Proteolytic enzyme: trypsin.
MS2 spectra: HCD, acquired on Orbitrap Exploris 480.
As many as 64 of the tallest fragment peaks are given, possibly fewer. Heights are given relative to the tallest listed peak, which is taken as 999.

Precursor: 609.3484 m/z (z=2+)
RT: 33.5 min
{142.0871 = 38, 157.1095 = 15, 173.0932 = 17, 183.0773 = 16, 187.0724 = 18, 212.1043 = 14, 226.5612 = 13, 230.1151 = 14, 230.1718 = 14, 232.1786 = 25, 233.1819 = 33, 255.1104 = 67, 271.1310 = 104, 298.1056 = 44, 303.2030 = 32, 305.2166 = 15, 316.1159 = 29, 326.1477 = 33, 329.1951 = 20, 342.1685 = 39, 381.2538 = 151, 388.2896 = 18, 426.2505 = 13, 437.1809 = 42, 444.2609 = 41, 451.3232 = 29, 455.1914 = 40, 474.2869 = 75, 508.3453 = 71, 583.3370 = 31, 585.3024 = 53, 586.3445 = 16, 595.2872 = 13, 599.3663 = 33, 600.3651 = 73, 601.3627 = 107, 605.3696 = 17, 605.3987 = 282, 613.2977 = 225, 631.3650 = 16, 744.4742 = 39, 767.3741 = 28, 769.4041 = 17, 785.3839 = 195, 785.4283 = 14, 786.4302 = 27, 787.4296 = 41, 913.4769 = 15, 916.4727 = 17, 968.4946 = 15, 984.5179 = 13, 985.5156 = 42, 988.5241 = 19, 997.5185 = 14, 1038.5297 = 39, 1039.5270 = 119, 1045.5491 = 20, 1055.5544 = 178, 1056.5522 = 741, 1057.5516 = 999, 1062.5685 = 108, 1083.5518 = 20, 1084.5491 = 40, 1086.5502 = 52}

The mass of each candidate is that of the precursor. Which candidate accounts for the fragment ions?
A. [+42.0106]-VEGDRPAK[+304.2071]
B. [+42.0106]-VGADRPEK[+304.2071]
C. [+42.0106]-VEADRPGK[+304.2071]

Option: C; peptide: [+42.0106]-VEADRPGK[+304.2071]. Tally of matched b and y ions: 5 for A, 3 for B and 10 for C.

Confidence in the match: 0.99
What each peak is:
y1: 451.3232
y2: 508.3453
y3: 605.3987
y4++: 381.2538
y6++: 474.2869
b1: 142.0871
b2: 271.1310
b3: 342.1685
b5: 613.2977
b7: 767.3741
y4-NH3: 744.4742
b5-H2O: 595.2872
a5: 585.3024
int. EAD-H2O: 298.1056
int. EAD: 316.1159
intact tag: 305.2166